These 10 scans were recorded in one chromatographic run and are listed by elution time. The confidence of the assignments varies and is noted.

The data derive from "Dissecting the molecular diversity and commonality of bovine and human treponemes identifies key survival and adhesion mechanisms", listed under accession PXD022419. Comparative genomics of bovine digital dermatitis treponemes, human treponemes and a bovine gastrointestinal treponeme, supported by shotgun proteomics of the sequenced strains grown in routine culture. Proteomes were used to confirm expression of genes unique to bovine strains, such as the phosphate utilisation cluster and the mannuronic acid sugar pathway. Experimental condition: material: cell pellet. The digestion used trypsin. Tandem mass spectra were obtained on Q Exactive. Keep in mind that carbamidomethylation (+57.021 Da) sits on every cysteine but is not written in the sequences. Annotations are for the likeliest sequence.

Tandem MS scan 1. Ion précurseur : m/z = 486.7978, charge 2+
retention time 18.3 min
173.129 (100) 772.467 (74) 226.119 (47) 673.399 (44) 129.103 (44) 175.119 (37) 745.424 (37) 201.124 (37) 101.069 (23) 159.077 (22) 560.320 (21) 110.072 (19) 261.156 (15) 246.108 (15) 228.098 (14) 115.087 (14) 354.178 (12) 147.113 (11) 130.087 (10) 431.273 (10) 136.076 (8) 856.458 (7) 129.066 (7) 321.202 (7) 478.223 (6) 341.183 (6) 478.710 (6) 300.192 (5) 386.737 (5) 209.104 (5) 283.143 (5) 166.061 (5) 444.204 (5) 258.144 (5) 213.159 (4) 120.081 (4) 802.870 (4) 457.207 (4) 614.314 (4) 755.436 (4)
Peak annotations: a2+ (173.129) | y6+ (772.467) | y5+ (673.399) | y1+ (175.119) | b2+ (201.124) | y4+ (560.320) | y3+ (431.273) | b3+ (300.192) | y6++ (386.737) | int VL (213.159) | y6-NH3+ (755.436)
Ranking:
1. TVVLEQKR: 99%

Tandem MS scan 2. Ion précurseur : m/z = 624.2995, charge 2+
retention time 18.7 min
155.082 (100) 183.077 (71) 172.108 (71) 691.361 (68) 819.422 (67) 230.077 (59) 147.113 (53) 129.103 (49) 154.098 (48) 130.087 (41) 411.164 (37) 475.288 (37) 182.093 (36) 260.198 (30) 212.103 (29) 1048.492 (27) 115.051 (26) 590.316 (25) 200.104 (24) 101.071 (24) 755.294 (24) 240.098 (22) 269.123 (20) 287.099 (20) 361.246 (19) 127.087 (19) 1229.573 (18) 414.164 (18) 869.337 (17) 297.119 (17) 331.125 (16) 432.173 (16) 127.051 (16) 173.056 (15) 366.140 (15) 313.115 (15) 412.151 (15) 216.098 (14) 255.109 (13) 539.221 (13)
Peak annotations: b2-NH3+ (183.077) | a2+ (172.108) | y6+ (691.361) | y8+ (819.422) | int DN (230.077) | y1+ (147.113) | y1-H2O+ (129.103) | y1-NH3+ (130.087) | b5-H2O+ (411.164) | y4+ (475.288) | b2-H2O+ (182.093) | y2+ (260.198) | y11+ (1048.492) | int GG (115.051) | y5+ (590.316) | b2+ (200.104) | a1+ (101.071) | b9-H2O+ (755.294) | b3-NH3+ (240.098) | int GGDG (287.099) | y3+ (361.246) | b10-H2O+ (869.337) | b4-NH3+ (297.119) | int TDN (331.125) | int TDNT (432.173) | int GD (173.056) | int TDN-H2O (313.115) | b5-NH3+ (412.151) | int NT (216.098) | b7-H2O+ (539.221)
Ranking:
1. QAGGDGATDNTLK: 99%

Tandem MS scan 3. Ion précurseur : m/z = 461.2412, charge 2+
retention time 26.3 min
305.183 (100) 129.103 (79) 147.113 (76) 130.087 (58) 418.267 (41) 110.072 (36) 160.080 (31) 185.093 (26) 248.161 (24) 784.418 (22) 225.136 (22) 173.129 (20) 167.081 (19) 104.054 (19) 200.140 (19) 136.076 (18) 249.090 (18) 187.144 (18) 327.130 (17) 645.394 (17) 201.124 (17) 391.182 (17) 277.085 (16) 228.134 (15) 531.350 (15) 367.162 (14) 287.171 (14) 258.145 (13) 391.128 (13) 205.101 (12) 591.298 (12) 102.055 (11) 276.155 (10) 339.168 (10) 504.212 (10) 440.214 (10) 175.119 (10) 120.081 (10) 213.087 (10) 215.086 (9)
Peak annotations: y3+ (305.183) | y1-H2O+ (129.103) | y1+ (147.113) | y1-NH3+ (130.087) | y4+ (418.267) | y2+ (248.161) | immonium M (104.054) | int NL-CO (200.140) | a2+ (249.090) | b3-CH4SO+ (327.130) | y6+ (645.394) | y4-NH3++ (201.124) | b2+ (277.085) | int NL (228.134) | y5+ (531.350) | y3-H2O+ (287.171) | b3+ (391.128) | immonium E (102.055) | b4+ (504.212) | b4-CH4SO+ (440.214) | b2-CH4SO+ (213.087)
Ranking:
1. M[Oxidation]ENLIGTK: 99%

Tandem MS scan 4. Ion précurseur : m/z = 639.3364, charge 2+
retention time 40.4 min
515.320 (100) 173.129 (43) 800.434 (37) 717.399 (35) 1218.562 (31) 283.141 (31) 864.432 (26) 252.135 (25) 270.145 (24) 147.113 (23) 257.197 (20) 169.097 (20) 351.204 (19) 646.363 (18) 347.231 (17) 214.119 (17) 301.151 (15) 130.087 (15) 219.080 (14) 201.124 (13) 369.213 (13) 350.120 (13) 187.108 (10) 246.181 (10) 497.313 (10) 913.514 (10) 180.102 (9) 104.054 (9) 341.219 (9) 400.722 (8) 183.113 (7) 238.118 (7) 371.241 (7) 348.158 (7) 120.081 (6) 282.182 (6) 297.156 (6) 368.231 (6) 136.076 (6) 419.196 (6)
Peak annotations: y5+ (515.320) | int SI-CO (173.129) | y8-CH4SO+ (800.434) | y7+ (717.399) | b4-H2O+ (283.141) | y8+ (864.432) | int PAT-H2O (252.135) | int PAT (270.145) | y1+ (147.113) | int PA (169.097) | y6+ (646.363) | y3+ (347.231) | b3+ (214.119) | b4+ (301.151) | y1-NH3+ (130.087) | int M[Oxidation]A (219.080) | int SI (201.124) | int PATV (369.213) | int M[Oxidation]AM (350.120) | int VS (187.108) | y2+ (246.181) | y5-H2O+ (497.313) | y9-CH4SO+ (913.514) | immonium M (104.054) | int SI-H2O (183.113) | int SIM[Oxidation] (348.158) | int SIM[Oxidation]A (419.196)
Ranking:
1. GGVSIM[Oxidation]AMPATVK: 99%

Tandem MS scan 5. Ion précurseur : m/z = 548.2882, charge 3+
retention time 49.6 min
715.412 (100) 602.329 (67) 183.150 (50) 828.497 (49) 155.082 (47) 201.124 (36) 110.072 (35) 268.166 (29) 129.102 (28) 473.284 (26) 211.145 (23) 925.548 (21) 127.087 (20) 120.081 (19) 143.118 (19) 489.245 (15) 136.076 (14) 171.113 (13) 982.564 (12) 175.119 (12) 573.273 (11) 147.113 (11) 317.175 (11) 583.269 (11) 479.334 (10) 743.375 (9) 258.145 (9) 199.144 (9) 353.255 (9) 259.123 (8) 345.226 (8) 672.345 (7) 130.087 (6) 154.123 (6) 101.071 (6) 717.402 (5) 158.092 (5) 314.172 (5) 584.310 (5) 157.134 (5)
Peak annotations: a2+ (201.124) | immonium H (110.072) | y1-H2O+ (129.102) | immonium Y (136.076) | y1+ (147.113) | y1-NH3+ (130.087)
Ranking:
1. DIPGIVTGIHYSENK: 60%

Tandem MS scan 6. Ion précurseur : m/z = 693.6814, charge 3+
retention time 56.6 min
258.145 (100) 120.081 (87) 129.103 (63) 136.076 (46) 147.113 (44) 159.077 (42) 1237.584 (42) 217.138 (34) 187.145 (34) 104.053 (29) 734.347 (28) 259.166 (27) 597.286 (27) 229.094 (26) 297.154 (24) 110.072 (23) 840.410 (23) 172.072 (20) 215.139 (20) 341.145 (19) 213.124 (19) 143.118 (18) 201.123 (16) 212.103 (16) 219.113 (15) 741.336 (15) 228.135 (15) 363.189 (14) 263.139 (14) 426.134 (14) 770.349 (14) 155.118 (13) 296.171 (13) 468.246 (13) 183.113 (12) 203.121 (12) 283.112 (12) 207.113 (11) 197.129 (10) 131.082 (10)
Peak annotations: y2-H2O+ (258.145) | y1-H2O+ (129.103) | immonium Y (136.076) | y1+ (147.113) | y11-NH3++ (597.286) | y7+ (840.410) | int PNE (341.145) | y6+ (741.336) | b2+ (228.135) | y3+ (363.189) | y8-H2O++ (468.246)
Ranking:
1. INPNESLTAADIVNTYSEK: 90%

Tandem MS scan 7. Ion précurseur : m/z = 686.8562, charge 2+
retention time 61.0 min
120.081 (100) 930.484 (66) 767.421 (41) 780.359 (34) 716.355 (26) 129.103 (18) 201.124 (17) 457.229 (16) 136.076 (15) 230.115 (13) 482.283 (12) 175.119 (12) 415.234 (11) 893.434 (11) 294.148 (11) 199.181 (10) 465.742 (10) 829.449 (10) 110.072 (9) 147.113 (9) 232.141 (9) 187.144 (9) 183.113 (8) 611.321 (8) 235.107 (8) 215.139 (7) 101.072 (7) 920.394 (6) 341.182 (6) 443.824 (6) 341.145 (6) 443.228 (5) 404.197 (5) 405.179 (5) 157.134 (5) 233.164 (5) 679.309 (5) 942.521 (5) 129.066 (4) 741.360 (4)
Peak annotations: immonium F (120.081) | y8+ (930.484) | y7+ (767.421) | y8-NH3++ (457.229) | immonium Y (136.076) | y4+ (482.283) | y1+ (175.119) | a4+ (415.234) | y8++ (465.742) | immonium H (110.072) | y2+ (232.141) | y5+ (611.321) | immonium Q (101.072) | b4+ (443.228)
Ranking:
1. [Gln->pyro-Glu]-QAFIYGVEHIGR: 99%

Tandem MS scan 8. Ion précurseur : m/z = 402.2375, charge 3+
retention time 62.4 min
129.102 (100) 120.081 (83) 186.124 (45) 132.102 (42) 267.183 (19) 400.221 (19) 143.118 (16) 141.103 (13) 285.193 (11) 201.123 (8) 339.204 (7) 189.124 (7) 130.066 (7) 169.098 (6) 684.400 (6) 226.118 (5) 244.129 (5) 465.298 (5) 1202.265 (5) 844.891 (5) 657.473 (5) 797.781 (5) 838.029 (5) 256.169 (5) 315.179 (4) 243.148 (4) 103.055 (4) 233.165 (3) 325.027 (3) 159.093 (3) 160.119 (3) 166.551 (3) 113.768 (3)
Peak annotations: immonium F (120.081) | b2+ (186.124) | y1+ (132.102) | b3-H2O+ (267.183) | b4+ (400.221) | b3+ (285.193) | y2+ (189.124) | b2-NH3+ (169.098) | int DK (244.129)
Ranking:
1. GKVDIDKLFGL: 99%

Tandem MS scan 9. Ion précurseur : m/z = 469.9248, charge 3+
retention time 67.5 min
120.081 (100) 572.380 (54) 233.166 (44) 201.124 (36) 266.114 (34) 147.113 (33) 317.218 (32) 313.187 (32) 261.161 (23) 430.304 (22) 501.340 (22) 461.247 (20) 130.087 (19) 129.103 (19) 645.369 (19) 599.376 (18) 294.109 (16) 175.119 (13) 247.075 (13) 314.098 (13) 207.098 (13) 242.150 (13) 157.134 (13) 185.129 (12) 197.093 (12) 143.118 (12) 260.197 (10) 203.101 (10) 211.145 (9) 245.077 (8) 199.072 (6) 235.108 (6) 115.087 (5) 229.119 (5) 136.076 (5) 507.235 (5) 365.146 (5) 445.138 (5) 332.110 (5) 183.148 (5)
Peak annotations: immonium F (120.081) | y6+ (572.380) | a2+ (233.166) | int SI (201.124) | y1+ (147.113) | y3+ (317.218) | int AALG (313.187) | b2+ (261.161) | y4+ (430.304) | y5+ (501.340) | y1-NH3+ (130.087) | y1-H2O+ (129.103) | int MD (247.075) | int DES-H2O (314.098) | int ALG (242.150) | int IA-CO (157.134) | int IA (185.129) | y2+ (260.197) | int DE (245.077) | b4+ (507.235) | int DES (332.110)
Ranking:
1. FIMDESIAALGIK: 99%

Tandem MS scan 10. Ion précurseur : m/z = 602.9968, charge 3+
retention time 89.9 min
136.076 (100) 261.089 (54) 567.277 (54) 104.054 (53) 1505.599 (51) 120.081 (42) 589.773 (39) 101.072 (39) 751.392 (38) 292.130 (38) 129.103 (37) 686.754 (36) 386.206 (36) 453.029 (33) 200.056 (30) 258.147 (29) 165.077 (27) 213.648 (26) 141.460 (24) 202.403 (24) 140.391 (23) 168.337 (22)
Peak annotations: immonium Y (136.076) | b2+ (261.089) | y4+ (567.277) | immonium M (104.054) | immonium Q (101.072) | y6+ (751.392) | int YQ (292.130) | y1-H2O+ (129.103) | y3-H2O+ (386.206) | y2-H2O+ (258.147)
Ranking:
1. MELSAVIQALIAYQEK: 60%